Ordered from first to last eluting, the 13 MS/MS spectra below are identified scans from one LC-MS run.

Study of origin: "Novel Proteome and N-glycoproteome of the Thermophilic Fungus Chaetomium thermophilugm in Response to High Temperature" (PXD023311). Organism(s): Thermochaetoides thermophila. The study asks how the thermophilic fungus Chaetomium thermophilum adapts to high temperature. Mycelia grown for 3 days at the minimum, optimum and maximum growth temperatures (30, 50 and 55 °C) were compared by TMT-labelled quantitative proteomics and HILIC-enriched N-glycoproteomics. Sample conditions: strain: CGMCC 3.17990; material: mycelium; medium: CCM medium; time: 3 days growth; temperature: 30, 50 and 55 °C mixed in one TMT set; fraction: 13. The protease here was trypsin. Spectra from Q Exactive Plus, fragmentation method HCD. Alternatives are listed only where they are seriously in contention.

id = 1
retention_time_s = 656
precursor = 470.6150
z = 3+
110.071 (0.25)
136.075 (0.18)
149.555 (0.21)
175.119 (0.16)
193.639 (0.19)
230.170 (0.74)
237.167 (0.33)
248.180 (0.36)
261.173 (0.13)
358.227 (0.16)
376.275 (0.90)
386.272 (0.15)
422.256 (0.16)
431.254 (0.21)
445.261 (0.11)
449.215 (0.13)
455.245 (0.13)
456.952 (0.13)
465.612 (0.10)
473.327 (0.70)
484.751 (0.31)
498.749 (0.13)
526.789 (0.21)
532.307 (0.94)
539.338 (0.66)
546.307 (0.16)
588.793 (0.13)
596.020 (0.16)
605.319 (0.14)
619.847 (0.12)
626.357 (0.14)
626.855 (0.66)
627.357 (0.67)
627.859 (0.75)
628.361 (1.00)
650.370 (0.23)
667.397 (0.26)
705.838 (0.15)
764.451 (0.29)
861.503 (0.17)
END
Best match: [TMT6plex]-RYPPQYK[TMT6plex]
Conf.: 0.99
Mods: a TMT 6/10/11-plex tag on the N-terminus and a TMT 6/10/11-plex tag on K7; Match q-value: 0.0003; Precursor neutral mass: 1408.823 Da; Order not fixed by the main ion series: none
Identified fragments:
136.08 → imm. Y
193.64 → b1 2+
230.17 → intact tag
376.28 → y1
386.27 → b1
431.25 → y5 2+
532.31 → b2-NH3
539.34 → y2
650.37 → y3-NH3
667.40 → y3
764.45 → y4
861.50 → y5

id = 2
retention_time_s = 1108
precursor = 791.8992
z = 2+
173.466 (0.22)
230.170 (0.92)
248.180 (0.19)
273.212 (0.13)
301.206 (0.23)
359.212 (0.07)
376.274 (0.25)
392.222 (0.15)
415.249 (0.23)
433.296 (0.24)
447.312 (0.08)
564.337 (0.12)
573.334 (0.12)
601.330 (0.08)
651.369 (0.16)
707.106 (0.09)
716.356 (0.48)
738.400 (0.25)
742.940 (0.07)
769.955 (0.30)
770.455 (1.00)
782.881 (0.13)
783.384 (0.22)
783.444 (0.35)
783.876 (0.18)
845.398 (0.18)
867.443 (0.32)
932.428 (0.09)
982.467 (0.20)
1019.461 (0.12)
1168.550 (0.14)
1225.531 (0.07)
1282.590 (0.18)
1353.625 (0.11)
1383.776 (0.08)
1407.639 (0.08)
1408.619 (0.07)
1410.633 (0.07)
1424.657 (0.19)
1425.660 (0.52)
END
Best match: [TMT6plex]-ANWDESSMGK[TMT6plex]
Conf.: 0.99
Mods: a TMT 6/10/11-plex tag on the N-terminus and a TMT 6/10/11-plex tag on K10; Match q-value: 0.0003; Precursor neutral mass: 1581.784 Da; Order not fixed by the main ion series: none
Identified fragments:
230.17 → intact tag
273.21 → a1
301.21 → b1
376.27 → y1
415.25 → b2
433.30 → y2
564.34 → y3
573.33 → a3
601.33 → b3
651.37 → y4
716.36 → b4
738.40 → y5
783.38 → prec-NH3 2+
845.40 → b5
867.44 → y6
932.43 → b6
982.47 → y7
1019.46 → b7
1168.55 → y8
1282.59 → y9

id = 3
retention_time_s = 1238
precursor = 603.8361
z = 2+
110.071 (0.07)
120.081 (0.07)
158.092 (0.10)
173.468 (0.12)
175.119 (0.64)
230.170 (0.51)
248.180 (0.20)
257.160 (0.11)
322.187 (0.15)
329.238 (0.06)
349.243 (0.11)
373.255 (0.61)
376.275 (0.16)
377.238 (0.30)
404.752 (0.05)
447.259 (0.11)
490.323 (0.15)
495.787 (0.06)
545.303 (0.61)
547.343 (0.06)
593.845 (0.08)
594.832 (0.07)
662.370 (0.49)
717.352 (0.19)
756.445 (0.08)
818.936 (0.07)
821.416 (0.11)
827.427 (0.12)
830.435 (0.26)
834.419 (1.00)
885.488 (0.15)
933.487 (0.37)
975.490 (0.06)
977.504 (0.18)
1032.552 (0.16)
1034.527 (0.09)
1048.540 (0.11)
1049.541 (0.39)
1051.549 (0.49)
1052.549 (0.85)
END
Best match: [TMT6plex]-GVALGEEFR
Conf.: 0.85
Mods: a TMT 6/10/11-plex tag on the N-terminus; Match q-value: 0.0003; Precursor neutral mass: 1205.658 Da; Order not fixed by the main ion series: G1-V2, A3-E6
Identified fragments:
120.08 → imm. F
158.09 → y1-NH3
175.12 → y1
230.17 → intact tag
322.19 → y2
594.83 → prec-H2O 2+
756.45 → b6
821.42 → y7
885.49 → b7
1032.55 → b8

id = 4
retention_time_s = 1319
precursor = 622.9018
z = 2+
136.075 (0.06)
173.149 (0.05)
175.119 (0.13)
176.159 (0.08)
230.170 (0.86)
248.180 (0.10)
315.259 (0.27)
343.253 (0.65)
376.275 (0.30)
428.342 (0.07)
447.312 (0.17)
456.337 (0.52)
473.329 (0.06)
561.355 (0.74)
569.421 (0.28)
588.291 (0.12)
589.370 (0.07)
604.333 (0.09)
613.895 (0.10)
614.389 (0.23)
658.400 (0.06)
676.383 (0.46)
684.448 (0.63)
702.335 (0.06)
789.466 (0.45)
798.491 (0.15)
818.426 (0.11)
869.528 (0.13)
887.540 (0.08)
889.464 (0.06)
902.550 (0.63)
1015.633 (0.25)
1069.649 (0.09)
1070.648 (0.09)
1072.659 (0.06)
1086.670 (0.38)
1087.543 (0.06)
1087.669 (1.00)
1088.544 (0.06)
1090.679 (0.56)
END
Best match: [TMT6plex]-LLIDNAK[TMT6plex]
Conf.: 0.99
Mods: a TMT 6/10/11-plex tag on the N-terminus and a TMT 6/10/11-plex tag on K7; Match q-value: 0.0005; Precursor neutral mass: 1243.789 Da; Order not fixed by the main ion series: none
Identified fragments:
230.17 → intact tag
315.26 → a1
343.25 → b1
376.28 → y1
428.34 → a2
447.31 → y2
456.34 → b2
561.36 → y3
569.42 → b3
613.90 → prec-H2O 2+
614.39 → prec-NH3 2+
676.38 → y4
684.45 → b4
789.47 → y5
798.49 → b5
869.53 → b6
902.55 → y6

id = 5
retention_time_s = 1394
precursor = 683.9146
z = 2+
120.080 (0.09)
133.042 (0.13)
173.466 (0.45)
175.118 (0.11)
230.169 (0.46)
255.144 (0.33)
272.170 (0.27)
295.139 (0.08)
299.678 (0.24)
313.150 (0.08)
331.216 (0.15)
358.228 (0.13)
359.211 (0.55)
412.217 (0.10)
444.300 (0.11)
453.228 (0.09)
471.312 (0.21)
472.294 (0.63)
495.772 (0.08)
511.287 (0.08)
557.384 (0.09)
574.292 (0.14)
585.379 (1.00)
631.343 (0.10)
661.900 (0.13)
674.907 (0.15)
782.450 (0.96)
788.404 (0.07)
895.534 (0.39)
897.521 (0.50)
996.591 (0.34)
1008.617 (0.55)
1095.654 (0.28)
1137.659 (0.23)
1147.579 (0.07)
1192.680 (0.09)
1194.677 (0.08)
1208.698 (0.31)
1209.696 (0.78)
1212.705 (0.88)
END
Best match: [TMT6plex]-ELLPTNVVPR
Conf.: 0.99
Mods: a TMT 6/10/11-plex tag on the N-terminus; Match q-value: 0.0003; Precursor neutral mass: 1365.815 Da; Order not fixed by the main ion series: P4-N6
Identified fragments:
175.12 → y1
230.17 → intact tag
255.14 → y2-NH3
272.17 → y2
295.14 → internal PTN-H2O
313.15 → internal PTN
331.22 → a1
359.21 → b1
412.22 → internal PTNV
444.30 → a2
472.29 → b2
511.29 → internal PTNVV
557.38 → a3
585.38 → b3
674.91 → prec-H2O 2+
782.45 → y7
895.53 → y8
897.52 → b6
996.59 → b7
1008.62 → y9
1095.65 → b8

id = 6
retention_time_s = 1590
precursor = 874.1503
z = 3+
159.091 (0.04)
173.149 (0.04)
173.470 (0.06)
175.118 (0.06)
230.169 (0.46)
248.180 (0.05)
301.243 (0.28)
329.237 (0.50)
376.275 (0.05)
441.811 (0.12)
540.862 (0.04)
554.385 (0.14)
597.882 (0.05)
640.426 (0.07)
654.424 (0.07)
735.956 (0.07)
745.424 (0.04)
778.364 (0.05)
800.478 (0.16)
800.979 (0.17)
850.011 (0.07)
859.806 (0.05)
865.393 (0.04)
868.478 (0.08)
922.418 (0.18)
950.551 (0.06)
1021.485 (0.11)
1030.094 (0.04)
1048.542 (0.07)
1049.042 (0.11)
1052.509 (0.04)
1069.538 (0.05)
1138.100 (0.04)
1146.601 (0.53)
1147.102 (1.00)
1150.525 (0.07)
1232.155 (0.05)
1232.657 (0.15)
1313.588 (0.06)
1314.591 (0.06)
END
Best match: [TMT6plex]-VPVK[TMT6plex]PTGGLYEVGSGWMGATR
Conf.: 0.99
Mods: a TMT 6/10/11-plex tag on the N-terminus and a TMT 6/10/11-plex tag on K4; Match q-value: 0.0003; Precursor neutral mass: 2619.429 Da; Order not fixed by the main ion series: P2-V3, P5-T6, W16-T20
Identified fragments:
159.09 → imm. W
175.12 → y1
230.17 → intact tag
301.24 → a1
329.24 → b1
441.81 → b4 2+
540.86 → b6 2+
554.39 → internal PVK[TMT6plex]
597.88 → b8 2+
654.42 → b9 2+
735.96 → b10 2+
778.36 → y7
800.48 → b11 2+
800.98 → b11 2+ iso1
850.01 → b12 2+
865.39 → y8
868.48 → prec-NH3 3+
922.42 → y9
950.55 → b15 2+
1021.49 → y10
1048.54 → y18 2+
1049.04 → y18 2+ iso1
1146.60 → y20 2+
1147.10 → y20 2+ iso1
1150.53 → y11
1313.59 → y12
1314.59 → y12 iso1

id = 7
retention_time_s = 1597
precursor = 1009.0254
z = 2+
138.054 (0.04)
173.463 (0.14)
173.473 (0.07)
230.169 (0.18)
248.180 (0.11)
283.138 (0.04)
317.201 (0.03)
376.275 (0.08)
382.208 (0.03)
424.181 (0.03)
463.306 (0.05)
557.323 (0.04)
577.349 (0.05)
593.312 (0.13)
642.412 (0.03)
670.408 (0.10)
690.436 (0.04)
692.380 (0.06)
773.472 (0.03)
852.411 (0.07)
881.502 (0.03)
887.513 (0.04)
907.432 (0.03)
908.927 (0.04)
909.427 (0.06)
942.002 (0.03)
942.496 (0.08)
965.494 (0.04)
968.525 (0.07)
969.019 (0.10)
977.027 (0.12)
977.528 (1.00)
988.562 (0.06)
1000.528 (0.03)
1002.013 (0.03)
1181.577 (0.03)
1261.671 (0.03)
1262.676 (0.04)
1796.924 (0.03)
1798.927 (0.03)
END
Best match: [TMT6plex]-SFEVC[Carbamidomethyl]ITNM[Oxidation]LNSK[TMT6plex]
Conf.: 0.99
Mods: a TMT 6/10/11-plex tag on the N-terminus, carbamidomethylation on C5, oxidation on M9 and a TMT 6/10/11-plex tag on K13; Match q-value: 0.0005; Precursor neutral mass: 2016.036 Da; Order not fixed by the main ion series: F2-E3, T7-M9
Identified fragments:
230.17 → intact tag
317.20 → b1
376.28 → y1
463.31 → y2
577.35 → y3
593.31 → b3
690.44 → y4
692.38 → b4
773.47 → y5-CH4SO
852.41 → b5
887.51 → y6-CH4SO
965.49 → b6
977.03 → prec-CH4SO 2+
988.56 → y7-CH4SO
1261.67 → y9-CH4SO
1262.68 → y9-CH4SO iso1

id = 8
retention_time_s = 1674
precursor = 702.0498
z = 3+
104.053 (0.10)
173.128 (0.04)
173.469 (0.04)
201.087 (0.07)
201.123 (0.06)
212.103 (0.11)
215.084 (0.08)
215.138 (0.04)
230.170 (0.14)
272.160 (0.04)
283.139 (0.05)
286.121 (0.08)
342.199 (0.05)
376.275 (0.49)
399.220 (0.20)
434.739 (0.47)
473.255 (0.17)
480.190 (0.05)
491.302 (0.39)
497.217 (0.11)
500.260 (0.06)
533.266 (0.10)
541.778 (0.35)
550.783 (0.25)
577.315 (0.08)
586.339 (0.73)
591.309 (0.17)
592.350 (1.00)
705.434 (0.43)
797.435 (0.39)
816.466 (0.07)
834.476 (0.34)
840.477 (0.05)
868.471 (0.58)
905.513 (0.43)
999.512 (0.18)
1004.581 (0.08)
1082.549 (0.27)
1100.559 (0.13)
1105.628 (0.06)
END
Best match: [TMT6plex]-QDLPNAMTVAEITDK[TMT6plex]
Conf.: 0.99
Mods: a TMT 6/10/11-plex tag on the N-terminus and a TMT 6/10/11-plex tag on K15; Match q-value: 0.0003; Precursor neutral mass: 2103.128 Da; Order not fixed by the main ion series: Q1-D2, P4-N5
Identified fragments:
104.05 → imm. M
173.13 → internal TV-CO
201.09 → internal AE
201.12 → internal TV
212.10 → internal PN
215.14 → internal IT
230.17 → intact tag
272.16 → internal TVA
283.14 → internal PNA
376.28 → y1
473.26 → b2
491.30 → y2
586.34 → b3
592.35 → y3
705.43 → y4
797.44 → b5
816.47 → y5-H2O
834.48 → y5
840.48 → a6
868.47 → b6
905.51 → y6
999.51 → b7
1004.58 → y7
1082.55 → b8-H2O
1100.56 → b8
1105.63 → y8

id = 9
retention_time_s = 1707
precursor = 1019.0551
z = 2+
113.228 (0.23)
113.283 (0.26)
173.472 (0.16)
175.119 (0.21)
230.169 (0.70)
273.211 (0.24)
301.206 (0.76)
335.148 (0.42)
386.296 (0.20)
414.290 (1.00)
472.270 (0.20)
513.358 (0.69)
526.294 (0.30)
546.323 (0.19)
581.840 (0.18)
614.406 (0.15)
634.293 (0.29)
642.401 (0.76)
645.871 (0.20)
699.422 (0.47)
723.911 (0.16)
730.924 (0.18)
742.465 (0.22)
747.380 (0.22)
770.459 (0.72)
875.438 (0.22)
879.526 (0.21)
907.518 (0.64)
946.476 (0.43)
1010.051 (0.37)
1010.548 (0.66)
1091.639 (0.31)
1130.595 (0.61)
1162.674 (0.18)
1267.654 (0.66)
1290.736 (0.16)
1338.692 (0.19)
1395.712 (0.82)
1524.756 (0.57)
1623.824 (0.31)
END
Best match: [TMT6plex]-ALVEGAHLAAQLGLEC[Carbamidomethyl]R
Conf.: 0.99
Mods: a TMT 6/10/11-plex tag on the N-terminus and carbamidomethylation on C16; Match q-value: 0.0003; Precursor neutral mass: 2036.096 Da; Order not fixed by the main ion series: L8-A9, L14-E15
Identified fragments:
175.12 → y1
230.17 → intact tag
273.21 → a1
301.21 → b1
335.15 → y2
386.30 → a2
414.29 → b2
513.36 → b3
546.32 → b9 2+
581.84 → b10 2+
614.41 → a4
634.29 → y5
642.40 → b4
645.87 → b11 2+
699.42 → b5
730.92 → b13 2+
742.47 → a6
747.38 → y6
770.46 → b6
875.44 → y7
879.53 → a7
907.52 → b7
946.48 → y8
1010.05 → prec-H2O 2+
1010.55 → prec-NH3 2+
1091.64 → b9
1130.60 → y10
1162.67 → b10
1267.65 → y11
1290.74 → b11
1338.69 → y12
1395.71 → y13
1524.76 → y14
1623.82 → y15

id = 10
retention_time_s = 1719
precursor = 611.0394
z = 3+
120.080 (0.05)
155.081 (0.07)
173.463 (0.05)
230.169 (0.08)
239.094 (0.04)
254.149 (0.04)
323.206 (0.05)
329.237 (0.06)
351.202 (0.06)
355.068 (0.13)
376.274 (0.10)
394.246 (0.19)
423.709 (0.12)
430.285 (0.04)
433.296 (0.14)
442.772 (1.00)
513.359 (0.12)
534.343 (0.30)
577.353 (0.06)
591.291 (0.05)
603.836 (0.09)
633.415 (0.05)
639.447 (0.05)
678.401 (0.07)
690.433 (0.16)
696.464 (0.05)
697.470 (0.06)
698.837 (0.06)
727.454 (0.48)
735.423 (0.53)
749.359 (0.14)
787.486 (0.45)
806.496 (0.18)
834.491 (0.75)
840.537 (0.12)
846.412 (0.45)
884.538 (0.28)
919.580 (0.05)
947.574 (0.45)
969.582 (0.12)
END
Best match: [TMT6plex]-VTFTGVLPPGVTGK[TMT6plex]
Conf.: 0.99
Mods: a TMT 6/10/11-plex tag on the N-terminus and a TMT 6/10/11-plex tag on K14; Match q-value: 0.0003; Precursor neutral mass: 1830.096 Da; Order not fixed by the main ion series: none
Identified fragments:
120.08 → imm. F
155.08 → internal PG
230.17 → intact tag
254.15 → internal PGV
329.24 → b1
351.20 → internal PPGV
376.27 → y1
394.25 → y6 2+
430.29 → b2
433.30 → y2
442.77 → y7 2+
534.34 → y3
577.35 → b3
633.42 → y4
678.40 → b4
690.43 → y5
735.42 → b5
787.49 → y6
806.50 → a6
834.49 → b6
884.54 → y7
919.58 → a7
947.57 → b7

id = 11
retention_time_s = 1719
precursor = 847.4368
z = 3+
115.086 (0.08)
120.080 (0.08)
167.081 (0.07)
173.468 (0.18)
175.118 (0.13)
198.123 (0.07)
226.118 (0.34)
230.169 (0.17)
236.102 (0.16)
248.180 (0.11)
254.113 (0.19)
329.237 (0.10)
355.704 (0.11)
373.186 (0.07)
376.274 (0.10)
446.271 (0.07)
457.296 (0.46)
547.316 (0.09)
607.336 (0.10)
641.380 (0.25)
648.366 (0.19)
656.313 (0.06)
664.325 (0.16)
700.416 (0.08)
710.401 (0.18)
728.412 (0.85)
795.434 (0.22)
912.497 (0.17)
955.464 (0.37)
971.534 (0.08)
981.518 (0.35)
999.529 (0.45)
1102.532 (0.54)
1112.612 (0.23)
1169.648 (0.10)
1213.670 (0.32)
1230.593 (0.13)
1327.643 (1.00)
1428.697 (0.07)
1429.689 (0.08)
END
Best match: [TMT6plex]-VQPSSPSSLTPQFC[Carbamidomethyl]FTTSALR
Conf.: 0.99
Mods: a TMT 6/10/11-plex tag on the N-terminus and carbamidomethylation on C14; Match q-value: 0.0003; Precursor neutral mass: 2539.289 Da; Order not fixed by the main ion series: P3-S4, P6-S7, S18-L20
Identified fragments:
120.08 → imm. F
175.12 → y1
198.12 → internal QP-CO
226.12 → internal QP
230.17 → intact tag
329.24 → b1
373.19 → internal PQF
446.27 → y4
457.30 → b2
547.32 → y5
641.38 → b4
648.37 → y6
664.33 → y11 2+
700.42 → a5
710.40 → b5-H2O
728.41 → b5
795.43 → y7
912.50 → b7
955.46 → y8
971.53 → a8
981.52 → b8-H2O
999.53 → b8
1102.53 → y9
1112.61 → b9
1213.67 → b10
1230.59 → y10
1327.64 → y11
1428.70 → y12
1429.69 → y12 iso1

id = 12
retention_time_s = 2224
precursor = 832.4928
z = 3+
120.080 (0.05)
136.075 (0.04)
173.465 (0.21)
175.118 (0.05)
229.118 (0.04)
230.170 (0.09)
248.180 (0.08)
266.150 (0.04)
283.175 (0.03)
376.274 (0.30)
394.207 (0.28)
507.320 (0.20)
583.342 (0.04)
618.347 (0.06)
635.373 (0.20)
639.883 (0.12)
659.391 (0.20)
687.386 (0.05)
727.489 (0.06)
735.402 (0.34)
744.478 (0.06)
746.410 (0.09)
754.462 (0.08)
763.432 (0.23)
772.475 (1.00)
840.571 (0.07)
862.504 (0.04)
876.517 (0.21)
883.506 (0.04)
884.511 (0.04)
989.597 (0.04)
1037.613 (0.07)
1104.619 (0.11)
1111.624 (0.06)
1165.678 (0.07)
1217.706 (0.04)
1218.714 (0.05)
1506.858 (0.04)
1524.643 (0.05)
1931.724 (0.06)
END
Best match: [TMT6plex]-TLNTLPPAQLLDILQQMK[TMT6plex]
Conf.: 0.99
Mods: a TMT 6/10/11-plex tag on the N-terminus and a TMT 6/10/11-plex tag on K18; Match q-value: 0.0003; Precursor neutral mass: 2494.457 Da; Order not fixed by the main ion series: T1-T4, P6-A8
Identified fragments:
229.12 → internal LD
230.17 → intact tag
266.15 → internal PPA
376.27 → y1
394.21 → internal PPAQ
507.32 → y2
618.35 → y3-NH3
635.37 → y3
659.39 → b4
744.48 → a5
746.41 → y4-NH3
754.46 → b5-H2O
763.43 → y4
772.48 → b5
862.50 → y13 2+
876.52 → y5
989.60 → y6
1037.61 → b8
1104.62 → y7
1165.68 → b9
1217.71 → y8
1218.71 → y8 iso1
1506.86 → b12

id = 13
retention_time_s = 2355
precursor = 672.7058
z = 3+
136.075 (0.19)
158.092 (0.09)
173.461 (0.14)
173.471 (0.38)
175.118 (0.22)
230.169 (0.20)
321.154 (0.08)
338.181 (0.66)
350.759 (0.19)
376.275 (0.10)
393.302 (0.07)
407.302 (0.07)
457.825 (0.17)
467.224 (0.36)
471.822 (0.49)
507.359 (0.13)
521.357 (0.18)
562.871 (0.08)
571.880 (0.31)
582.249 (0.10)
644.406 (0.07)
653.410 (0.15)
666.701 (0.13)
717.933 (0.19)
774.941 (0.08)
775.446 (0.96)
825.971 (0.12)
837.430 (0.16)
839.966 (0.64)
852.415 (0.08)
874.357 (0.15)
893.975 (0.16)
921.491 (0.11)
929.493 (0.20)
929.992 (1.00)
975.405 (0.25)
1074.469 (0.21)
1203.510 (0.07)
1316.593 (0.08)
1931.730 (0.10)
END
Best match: [TMT6plex]-LK[TMT6plex]LEVTYEDEYR
Conf.: 0.99
Mods: a TMT 6/10/11-plex tag on the N-terminus and a TMT 6/10/11-plex tag on K2; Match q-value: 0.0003; Precursor neutral mass: 2015.096 Da; Order not fixed by the main ion series: none
Identified fragments:
136.08 → imm. Y
158.09 → y1-NH3
175.12 → y1
230.17 → intact tag
321.15 → y2-NH3
338.18 → y2
350.76 → b2 2+
407.30 → b3 2+
467.22 → y3
471.82 → b4 2+
521.36 → b5 2+
562.87 → b6-H2O 2+
571.88 → b6 2+
582.25 → y4
644.41 → b7-H2O 2+
653.41 → b7 2+
666.70 → prec-H2O 3+
717.93 → b8 2+
775.45 → b9 2+
837.43 → y11 2+
839.97 → b10 2+
874.36 → y6
921.49 → b11 2+
975.41 → y7
1074.47 → y8
1203.51 → y9
1316.59 → y10